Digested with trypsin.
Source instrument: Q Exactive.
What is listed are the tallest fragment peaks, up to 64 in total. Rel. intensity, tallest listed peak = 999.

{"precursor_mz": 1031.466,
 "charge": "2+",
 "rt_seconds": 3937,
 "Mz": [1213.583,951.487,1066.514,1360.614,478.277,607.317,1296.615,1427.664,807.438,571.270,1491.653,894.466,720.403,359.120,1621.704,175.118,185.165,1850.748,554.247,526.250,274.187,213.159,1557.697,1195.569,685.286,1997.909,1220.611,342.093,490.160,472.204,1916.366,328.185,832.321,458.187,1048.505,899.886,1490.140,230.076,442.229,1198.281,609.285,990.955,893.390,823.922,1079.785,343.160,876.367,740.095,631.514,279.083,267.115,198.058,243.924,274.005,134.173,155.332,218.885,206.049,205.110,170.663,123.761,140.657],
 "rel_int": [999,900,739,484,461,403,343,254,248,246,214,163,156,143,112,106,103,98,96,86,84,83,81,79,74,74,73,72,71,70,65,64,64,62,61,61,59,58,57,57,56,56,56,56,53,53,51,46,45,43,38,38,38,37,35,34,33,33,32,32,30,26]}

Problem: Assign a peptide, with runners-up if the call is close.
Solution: VLDNEMM(+15.99)FDGSSIEGFVR
Reliability: secure
Alternatives: none close

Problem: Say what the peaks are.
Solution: 1213.583 y11; 951.487 y9; 1066.514 y10; 1360.614 y12; 478.277 y4; 607.317 y5; 1296.615 y12-64; 1427.664 y13-64; 807.438 y7; 571.270 b5; 1491.653 y13; 894.466 y8; 720.403 y6; 359.120 DNE internal; 175.118 y1; 185.165 a2; 554.247 b5-17; 274.187 y2; 213.159 b2; 1195.569 y11-18; 685.286 b6-17; 490.160 DNEM internal; 472.204 LDNE internal; 328.185 b3; 832.321 b7-17; 1048.505 y10-18; 230.076 DN internal; 442.229 b4; 343.160 LDN internal; 279.083 MM(+15.99) internal